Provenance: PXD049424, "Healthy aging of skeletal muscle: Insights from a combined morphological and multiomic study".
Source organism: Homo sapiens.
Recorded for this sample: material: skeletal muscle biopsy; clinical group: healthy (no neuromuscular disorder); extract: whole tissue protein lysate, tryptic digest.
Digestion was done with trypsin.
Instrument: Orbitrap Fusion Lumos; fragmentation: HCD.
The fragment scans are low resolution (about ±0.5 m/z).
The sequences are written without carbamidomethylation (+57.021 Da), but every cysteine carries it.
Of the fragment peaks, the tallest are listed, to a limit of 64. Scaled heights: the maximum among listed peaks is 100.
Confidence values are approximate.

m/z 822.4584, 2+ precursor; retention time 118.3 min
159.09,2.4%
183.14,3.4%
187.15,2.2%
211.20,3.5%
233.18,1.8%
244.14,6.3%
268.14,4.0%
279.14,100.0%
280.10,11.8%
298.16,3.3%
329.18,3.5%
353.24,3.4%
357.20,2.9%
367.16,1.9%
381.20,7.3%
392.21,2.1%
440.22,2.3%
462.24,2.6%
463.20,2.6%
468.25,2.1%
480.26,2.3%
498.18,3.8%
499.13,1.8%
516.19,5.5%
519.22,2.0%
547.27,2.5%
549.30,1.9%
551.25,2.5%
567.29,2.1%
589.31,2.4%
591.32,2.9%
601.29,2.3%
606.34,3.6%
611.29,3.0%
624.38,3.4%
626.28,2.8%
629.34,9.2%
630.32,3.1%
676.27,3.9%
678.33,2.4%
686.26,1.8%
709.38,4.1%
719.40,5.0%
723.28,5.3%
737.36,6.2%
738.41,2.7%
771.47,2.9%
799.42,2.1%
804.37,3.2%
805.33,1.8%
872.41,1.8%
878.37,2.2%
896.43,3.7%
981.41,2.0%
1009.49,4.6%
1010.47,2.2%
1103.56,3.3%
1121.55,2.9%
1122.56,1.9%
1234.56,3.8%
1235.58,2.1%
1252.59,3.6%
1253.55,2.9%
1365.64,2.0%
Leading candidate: SVGLPIGLPLSSMIPY
Confidence: 0.99
Also possible: -
Modified residues: none
Formula: C77H126N16O21S
Error: +1.1 ppm
Intensity explained: 52%
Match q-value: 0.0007
Protein match: Myomesin-2 (MYOM2, P54296)
Location: 258-273
Species: Homo sapiens
Fragment assignments: 159.09 [a2], 187.15 [b2], 244.14 [b3], 279.14 [y2], 329.18 [a4], 357.20 [b4], 392.21 [y3], 549.30 [b6-H2O], 567.29 [b6], 606.34 [b7-H2O], 624.38 [b7], 719.40 [b8-H2O], 737.36 [b8], 738.41 [b8 13C], 1103.56 [b12-H2O], 1121.55 [b12], 1122.56 [b12 13C], 1252.59 [b13], 1253.55 [b13 13C], 1365.64 [b14]